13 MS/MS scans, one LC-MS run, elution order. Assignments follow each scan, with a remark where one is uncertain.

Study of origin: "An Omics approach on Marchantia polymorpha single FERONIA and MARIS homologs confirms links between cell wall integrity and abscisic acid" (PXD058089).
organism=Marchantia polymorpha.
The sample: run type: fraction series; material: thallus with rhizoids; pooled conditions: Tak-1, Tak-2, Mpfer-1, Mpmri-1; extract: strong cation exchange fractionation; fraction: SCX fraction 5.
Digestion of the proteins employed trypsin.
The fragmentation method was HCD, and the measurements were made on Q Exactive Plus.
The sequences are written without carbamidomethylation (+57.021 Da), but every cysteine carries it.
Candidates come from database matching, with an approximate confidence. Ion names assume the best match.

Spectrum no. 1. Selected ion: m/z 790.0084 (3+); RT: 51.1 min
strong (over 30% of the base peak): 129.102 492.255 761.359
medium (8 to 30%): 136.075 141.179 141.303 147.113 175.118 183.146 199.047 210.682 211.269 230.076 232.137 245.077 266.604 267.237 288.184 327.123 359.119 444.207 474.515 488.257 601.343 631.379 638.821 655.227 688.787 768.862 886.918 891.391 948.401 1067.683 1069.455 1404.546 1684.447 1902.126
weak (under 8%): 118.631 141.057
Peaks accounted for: y1 at 175.118, y4 at 492.255, y7 at 761.359, y17^2 at 948.401, y19^2 at 1069.455, b3 at 230.076, b4 at 359.119, int(DE) at 245.077, immonium Y at 136.075
Top candidate: GGDELDM[Oxidation]ENDSGELKPGDPGYR via the M+1 peak (highly likely)

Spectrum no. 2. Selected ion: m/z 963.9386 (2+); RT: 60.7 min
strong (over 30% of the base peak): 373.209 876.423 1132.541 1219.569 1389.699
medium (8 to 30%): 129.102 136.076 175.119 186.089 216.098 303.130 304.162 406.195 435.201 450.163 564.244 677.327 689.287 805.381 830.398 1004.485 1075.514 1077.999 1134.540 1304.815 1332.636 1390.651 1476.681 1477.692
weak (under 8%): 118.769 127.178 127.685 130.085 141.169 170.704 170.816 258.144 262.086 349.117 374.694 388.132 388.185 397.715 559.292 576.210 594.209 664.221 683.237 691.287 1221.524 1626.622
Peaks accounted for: y1 at 175.119, y2 at 304.162, y3 at 435.201, y4 at 564.244, y5 at 677.327, y6 at 805.381, y7 at 876.423, y8 at 1004.485, y9 at 1075.514, y10 at 1132.541, y11 at 1219.569, y12 at 1332.636, y13 at 1389.699, b3 at 303.130, b4 at 450.163, b6 at 594.209, b6-H2O at 576.210, b7-H2O at 689.287, int(SGA) at 216.098, int(SGL) at 258.144, int(NM[Oxidation]) at 262.086, int(SNM[Oxidation]) at 349.117
Top candidate: TSNM[Oxidation]SGLSGAQAQLEMER via the M+1 peak (almost certain)

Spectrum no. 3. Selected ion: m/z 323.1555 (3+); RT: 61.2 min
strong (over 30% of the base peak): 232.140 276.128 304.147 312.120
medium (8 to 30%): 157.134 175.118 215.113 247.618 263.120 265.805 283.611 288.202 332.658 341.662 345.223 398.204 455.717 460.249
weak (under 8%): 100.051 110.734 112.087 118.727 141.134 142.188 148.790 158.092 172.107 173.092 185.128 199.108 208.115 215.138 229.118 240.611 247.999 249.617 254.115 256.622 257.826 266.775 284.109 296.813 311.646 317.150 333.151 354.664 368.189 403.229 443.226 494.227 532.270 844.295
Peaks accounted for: y1 at 175.118, y2 at 232.140, y3 at 345.223, y6^2 at 341.662, y7^2 at 398.204, y7^3 at 265.805, y8^2 at 455.717, y8^3 at 304.147, y1-NH3 at 158.092, y2-NH3 at 215.113, y6-H2O^2 at 332.658, y6-NH3^2 at 333.151, precursor-H2O^3 at 317.150, immonium R-NH3 at 112.087
Top candidate: GDLAIDIGR with a calcium ion in place of two protons (+37.947 Da) (unlocalised) (highly likely)

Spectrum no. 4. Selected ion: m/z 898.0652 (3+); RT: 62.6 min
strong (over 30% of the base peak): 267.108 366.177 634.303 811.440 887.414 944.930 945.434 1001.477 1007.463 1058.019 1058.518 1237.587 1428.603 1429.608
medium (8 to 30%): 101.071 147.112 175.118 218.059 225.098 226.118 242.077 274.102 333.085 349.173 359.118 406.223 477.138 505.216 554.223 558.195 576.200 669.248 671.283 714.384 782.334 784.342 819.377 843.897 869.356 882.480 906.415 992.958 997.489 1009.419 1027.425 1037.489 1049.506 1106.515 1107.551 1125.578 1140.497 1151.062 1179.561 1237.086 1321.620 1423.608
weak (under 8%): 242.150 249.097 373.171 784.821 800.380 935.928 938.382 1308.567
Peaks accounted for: y1 at 147.112, y3 at 349.173, y6 at 634.303, y8 at 819.377, y9 at 906.415, y10 at 1007.463, y11 at 1106.515, y13 at 1308.567, y14 at 1423.608, b2 at 225.098, b5 at 554.223, b6 at 669.248, b7 at 782.334, b8 at 869.356, b10 at 1027.425, b11 at 1140.497, y7-NH3^2 at 373.171, b9-H2O at 938.382, b10-H2O at 1009.419, b10-H2O^2 at 505.216, b15-H2O^2 at 784.342, b15-NH3^2 at 784.821, int(QDD) at 359.118, immonium Q at 101.071
Top candidate: SHEEADLSSALQDDSVTSGQPSTSDK via the M+1 peak (highly likely); or SHEEADLSSALQ[Deamidated]DDSVTSGQPSTSDK (less likely)

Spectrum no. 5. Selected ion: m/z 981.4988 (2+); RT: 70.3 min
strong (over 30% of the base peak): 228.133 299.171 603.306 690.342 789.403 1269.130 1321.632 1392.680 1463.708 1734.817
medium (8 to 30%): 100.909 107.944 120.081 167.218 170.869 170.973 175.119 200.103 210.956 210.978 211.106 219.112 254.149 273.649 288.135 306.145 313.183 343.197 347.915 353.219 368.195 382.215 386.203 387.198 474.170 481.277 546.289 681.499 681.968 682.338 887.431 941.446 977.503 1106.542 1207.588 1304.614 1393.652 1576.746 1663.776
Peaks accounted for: y5 at 546.289, y6 at 603.306, y7 at 690.342, y8 at 789.403, y10 at 1106.542, y11 at 1207.588, y12 at 1321.632, y13 at 1392.680, y14 at 1463.708, b2 at 228.133, b3 at 299.171, b4 at 386.203, y12-NH3 at 1304.614, b2-NH3 at 211.106, b4-H2O at 368.195, b5-H2O at 481.277, int(QA) at 200.103, int(ASIA) at 343.197
Top candidate: VQASIAANTW[Dioxidation]VVSGPSQSK (highly likely)

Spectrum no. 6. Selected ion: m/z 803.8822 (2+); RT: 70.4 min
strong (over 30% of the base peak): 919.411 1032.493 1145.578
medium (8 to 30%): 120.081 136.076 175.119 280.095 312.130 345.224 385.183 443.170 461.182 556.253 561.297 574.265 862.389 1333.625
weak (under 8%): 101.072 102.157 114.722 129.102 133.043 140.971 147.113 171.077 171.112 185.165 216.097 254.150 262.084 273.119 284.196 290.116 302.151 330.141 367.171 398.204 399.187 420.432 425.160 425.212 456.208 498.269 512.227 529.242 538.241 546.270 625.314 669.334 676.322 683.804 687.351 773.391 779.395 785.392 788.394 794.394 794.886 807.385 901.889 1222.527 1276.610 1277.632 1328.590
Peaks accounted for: y1 at 175.119, y3 at 345.224, y5 at 561.297, y6 at 676.322, y8 at 862.389, y9 at 919.411, y10 at 1032.493, y11 at 1145.578, y12 at 1276.610, b4 at 273.119, b5 at 330.141, b6 at 461.182, b7 at 574.265, b8 at 687.351, b5-H2O at 312.130, b6-H2O at 443.170, b7-H2O at 556.253, b8-H2O at 669.334, a7 at 546.270, int(LG) at 171.112, int(GGT) at 216.097, int(ILG) at 284.196, int(TGM) at 290.116, int(GMI) at 302.151
Top candidate: GGGTGMILGGEDTDGLR via the M+1 peak (almost certain)

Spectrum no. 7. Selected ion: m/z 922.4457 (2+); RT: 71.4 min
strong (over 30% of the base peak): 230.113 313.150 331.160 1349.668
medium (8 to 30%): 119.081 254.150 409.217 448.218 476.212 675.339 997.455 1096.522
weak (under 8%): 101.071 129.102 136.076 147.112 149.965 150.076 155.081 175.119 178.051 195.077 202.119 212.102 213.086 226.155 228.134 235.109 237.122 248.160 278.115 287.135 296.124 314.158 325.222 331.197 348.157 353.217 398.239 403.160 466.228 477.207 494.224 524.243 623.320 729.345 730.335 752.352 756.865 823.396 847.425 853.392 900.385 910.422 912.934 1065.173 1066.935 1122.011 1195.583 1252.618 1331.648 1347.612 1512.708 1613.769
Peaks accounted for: y1 at 175.119, y3 at 409.217, y4 at 524.243, y5 at 623.320, y6 at 752.352, y7 at 823.396, y8 at 910.422, y9 at 997.455, y10 at 1096.522, y11 at 1195.583, y12 at 1252.618, y13 at 1349.668, y13^2 at 675.339, y14 at 1512.708, y14^2 at 756.865, y15 at 1613.769, b2 at 230.113, b3 at 331.160, b4 at 494.224, y13-H2O at 1331.648, b2-H2O at 212.102, b2-NH3 at 213.086, b3-H2O at 313.150, b4-H2O at 476.212, b4-NH3 at 477.207, b7-H2O at 729.345, b7-NH3 at 730.335, a2 at 202.119, a4 at 466.228, precursor-H2O^2 at 912.934, int(PG) at 155.081, int(AY) at 235.109, int(PGV) at 254.150, int(PGVV) at 353.217, immonium Q at 101.071, immonium Y at 136.076
Top candidate: TQTYPGVVSSAEVDAYR via the M+1 peak (almost certain)

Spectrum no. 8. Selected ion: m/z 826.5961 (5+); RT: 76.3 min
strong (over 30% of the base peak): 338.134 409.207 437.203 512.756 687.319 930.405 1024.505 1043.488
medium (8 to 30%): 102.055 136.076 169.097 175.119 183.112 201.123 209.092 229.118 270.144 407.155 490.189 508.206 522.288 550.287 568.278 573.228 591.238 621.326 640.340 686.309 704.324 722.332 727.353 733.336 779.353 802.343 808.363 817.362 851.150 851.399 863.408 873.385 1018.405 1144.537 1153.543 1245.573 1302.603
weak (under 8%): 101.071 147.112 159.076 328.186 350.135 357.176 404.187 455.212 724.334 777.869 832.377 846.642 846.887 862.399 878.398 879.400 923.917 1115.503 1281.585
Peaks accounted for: y1 at 147.112, y5 at 640.340, y9 at 1024.505, y9^2 at 512.756, y10 at 1153.543, y13^2 at 727.353, y14^2 at 777.869, b4 at 455.212, y10-H2O^2 at 568.278, b2-H2O at 209.092, b3-H2O at 338.134, b4-H2O at 437.203, b5-H2O at 550.287, b6-H2O at 621.326, a1 at 102.055, int(PAT) at 270.144, int(SPAT) at 357.176, immonium Q at 101.071
Top candidate: EPEVIASPATPAEQHDEKDADDILTTAQEPTADLHQDK via the M+3 peak (about even)

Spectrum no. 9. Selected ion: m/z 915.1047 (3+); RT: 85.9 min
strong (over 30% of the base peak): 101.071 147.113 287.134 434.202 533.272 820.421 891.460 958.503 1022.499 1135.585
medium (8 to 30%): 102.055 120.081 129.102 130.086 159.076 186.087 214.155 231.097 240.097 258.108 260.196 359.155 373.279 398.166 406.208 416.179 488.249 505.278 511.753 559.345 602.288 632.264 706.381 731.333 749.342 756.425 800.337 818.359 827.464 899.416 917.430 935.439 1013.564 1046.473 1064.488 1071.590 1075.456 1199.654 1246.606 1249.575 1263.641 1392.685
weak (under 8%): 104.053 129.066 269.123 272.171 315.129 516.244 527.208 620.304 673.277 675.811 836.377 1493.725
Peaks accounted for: y1 at 147.113, y2 at 260.196, y3 at 373.279, y5 at 559.345, y6 at 706.381, y7 at 820.421, y8 at 891.460, y9 at 1022.499, y9^2 at 511.753, y10 at 1135.585, y11 at 1263.641, y12 at 1392.685, y13 at 1493.725, b2 at 159.076, b3 at 287.134, b4 at 434.202, b5 at 533.272, b6 at 620.304, b7 at 749.342, b8 at 836.377, b9 at 935.439, b10 at 1064.488, b12 at 1249.575, y1-H2O at 129.102, y1-NH3 at 130.086, y7-CH4SO at 756.425, y8-CH4SO at 827.464, y9-CH4SO at 958.503, y10-CH4SO at 1071.590, y11-NH3 at 1246.606, b3-H2O at 269.123, b5-NH3 at 516.244, b6-H2O at 602.288, b7-H2O at 731.333, b8-H2O at 818.359, b9-H2O at 917.430, b10-H2O at 1046.473, a4 at 406.208, a5 at 505.278, int(GQ) at 186.087, int(TE) at 231.097, int(EQ-H2O) at 240.097, int(EQ) at 258.108, int(EGQ) at 315.129, int(QTE) at 359.155, int(EGQT) at 416.179, immonium Q at 101.071, immonium E at 102.055, immonium M at 104.053, immonium F at 120.081
Top candidate: TGQFVSESVEGQTEQIMANM[Oxidation]GEILK via the M+1 peak (almost certain)

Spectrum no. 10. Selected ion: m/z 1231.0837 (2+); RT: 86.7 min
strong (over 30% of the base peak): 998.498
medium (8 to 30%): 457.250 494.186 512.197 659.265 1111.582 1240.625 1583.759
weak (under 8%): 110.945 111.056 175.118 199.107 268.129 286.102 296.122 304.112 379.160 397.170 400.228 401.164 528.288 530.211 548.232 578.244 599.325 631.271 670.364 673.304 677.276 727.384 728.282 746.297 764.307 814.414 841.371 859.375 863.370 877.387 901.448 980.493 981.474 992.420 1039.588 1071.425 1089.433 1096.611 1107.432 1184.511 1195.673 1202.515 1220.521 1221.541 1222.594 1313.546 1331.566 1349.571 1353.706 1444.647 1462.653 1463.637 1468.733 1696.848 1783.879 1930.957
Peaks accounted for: y1 at 175.118, y4 at 400.228, y5 at 457.250, y6 at 528.288, y7 at 599.325, y8 at 670.364, y9 at 727.384, y10 at 814.414, y11 at 901.448, y12 at 998.498, y13 at 1111.582, y14 at 1240.625, y15 at 1353.706, y16 at 1468.733, y17 at 1583.759, y18 at 1696.848, y19 at 1783.879, y20 at 1930.957, b5 at 530.211, b6 at 677.276, b7 at 764.307, b8 at 877.387, b9 at 992.420, b11 at 1220.521, b12 at 1349.571, b13 at 1462.653, y12-H2O at 980.493, y12-NH3 at 981.474, b3-H2O at 296.122, b4-H2O at 397.170, b5-H2O at 512.197, b6-H2O at 659.265, b7-H2O at 746.297, b8-H2O at 859.375, b10-H2O at 1089.433, b11-H2O at 1202.515, b12-H2O at 1331.566, b13-H2O at 1444.647, a2 at 199.107, int(STD-H2O) at 286.102, int(STD) at 304.112, int(PSTD) at 401.164, int(PSTDF) at 548.232
Top candidate: EPSTDFSLDDLELPSSGAAAGPGAR via the M+1 peak (almost certain)

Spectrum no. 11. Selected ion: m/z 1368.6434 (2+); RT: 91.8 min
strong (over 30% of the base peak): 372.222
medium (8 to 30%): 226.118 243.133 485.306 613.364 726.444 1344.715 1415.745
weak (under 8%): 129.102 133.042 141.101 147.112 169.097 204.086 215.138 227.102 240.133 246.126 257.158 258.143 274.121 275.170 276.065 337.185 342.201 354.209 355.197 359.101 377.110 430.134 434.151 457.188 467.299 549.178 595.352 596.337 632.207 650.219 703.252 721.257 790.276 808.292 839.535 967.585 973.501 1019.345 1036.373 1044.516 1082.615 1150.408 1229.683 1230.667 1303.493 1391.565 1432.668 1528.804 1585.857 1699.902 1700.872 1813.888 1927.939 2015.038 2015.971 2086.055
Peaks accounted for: y1 at 147.112, y2 at 275.170, y3 at 372.222, y4 at 485.306, y5 at 613.364, y6 at 726.444, y7 at 839.535, y8 at 967.585, y9 at 1082.615, y10 at 1229.683, y11 at 1344.715, y12 at 1415.745, y14 at 1585.857, y15 at 1699.902, y18 at 2015.038, y19 at 2086.055, b2 at 274.121, b3 at 434.151, b4 at 549.178, b5 at 650.219, b6 at 721.257, b7 at 808.292, b9 at 1036.373, b10 at 1150.408, b13 at 1391.565, y1-H2O at 129.102, y2-H2O at 257.158, y2-NH3 at 258.143, y3-H2O at 354.209, y3-NH3 at 355.197, y4-H2O at 467.299, y5-NH3 at 596.337, b5-H2O at 632.207, b6-H2O at 703.252, b7-H2O at 790.276, b9-NH3 at 1019.345, b12-NH3 at 1303.493, a1 at 133.042, a2 at 246.126, int(PQ) at 226.118, int(CD) at 276.065, int(CDT-H2O) at 359.101, int(CDT) at 377.110
Top candidate: CLCDTASNNNGLADFDQLIQLPQK via the M+1 peak (almost certain)

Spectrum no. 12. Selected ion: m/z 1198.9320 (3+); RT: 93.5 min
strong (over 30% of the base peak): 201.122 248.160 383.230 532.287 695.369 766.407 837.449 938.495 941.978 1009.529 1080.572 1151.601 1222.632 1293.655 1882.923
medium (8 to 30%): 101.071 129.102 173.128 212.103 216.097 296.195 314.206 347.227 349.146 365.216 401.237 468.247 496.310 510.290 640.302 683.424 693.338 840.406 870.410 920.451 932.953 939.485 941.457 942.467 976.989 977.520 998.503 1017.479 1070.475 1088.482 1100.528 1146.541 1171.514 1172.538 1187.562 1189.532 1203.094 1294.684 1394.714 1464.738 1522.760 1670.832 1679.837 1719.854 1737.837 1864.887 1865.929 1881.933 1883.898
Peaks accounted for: y2 at 248.160, y3 at 347.227, y4 at 510.290, y6 at 695.369, y7 at 766.407, y8 at 837.449, y9 at 938.495, y10 at 1009.529, y11 at 1080.572, y12 at 1151.601, y13 at 1222.632, y14 at 1293.655, y15 at 1394.714, y16 at 1522.760, b3 at 314.206, b4 at 401.237, b6 at 693.338, b7 at 840.406, b8 at 941.457, b9 at 1088.482, b10 at 1189.532, y1-H2O at 129.102, y18-H2O at 1719.854, b3-H2O at 296.195, b4-H2O at 383.230, b9-H2O at 1070.475, b10-H2O at 1171.514, int(LS-CO) at 173.128, int(LS) at 201.122, int(SQ) at 216.097, int(GQY) at 349.146, immonium Q at 101.071, b8 isotope at 942.467
Top candidate: ILSSEYFTM[Oxidation]TPELQTVSQQTAAAAATAAGQYVTK via the M+1 peak (almost certain)

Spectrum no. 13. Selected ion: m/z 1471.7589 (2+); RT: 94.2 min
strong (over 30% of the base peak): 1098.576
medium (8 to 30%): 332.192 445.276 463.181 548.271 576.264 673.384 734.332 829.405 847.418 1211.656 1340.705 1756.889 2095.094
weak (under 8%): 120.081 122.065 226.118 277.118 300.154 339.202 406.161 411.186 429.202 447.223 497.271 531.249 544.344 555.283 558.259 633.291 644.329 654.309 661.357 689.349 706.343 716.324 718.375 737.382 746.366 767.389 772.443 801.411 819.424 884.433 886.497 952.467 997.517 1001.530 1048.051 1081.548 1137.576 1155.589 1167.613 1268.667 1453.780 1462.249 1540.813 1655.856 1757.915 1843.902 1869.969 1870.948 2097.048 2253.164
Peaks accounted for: y3 at 332.192, y4 at 445.276, y5 at 544.344, y6 at 673.384, y7 at 772.443, y8 at 886.497, y9 at 1001.530, y10 at 1098.576, y11 at 1211.656, y12 at 1340.705, y13 at 1453.780, y14 at 1540.813, y15 at 1655.856, y16 at 1756.889, y17 at 1869.969, y19 at 2095.094, y19^2 at 1048.051, y21 at 2253.164, y24^2 at 1268.667, b2 at 277.118, b3 at 406.161, b4 at 463.181, b5 at 576.264, b6 at 689.349, b7 at 746.366, b8 at 847.418, b17 at 1843.902, y10-NH3 at 1081.548, y15-H2O^2 at 819.424, b5-H2O at 558.259, b8-H2O at 829.405, b11-H2O at 1167.613, a5 at 548.271, a6 at 661.357, a7 at 718.375, precursor-H2O^2 at 1462.249, int(PQ) at 226.118, int(EGI) at 300.154, int(PQL) at 339.202, int(PDNVEV) at 654.309, immonium F at 120.081
Top candidate: FEEGIIGTPQLTDSIEIPDNVEVLGQK via the M+1 peak (almost certain)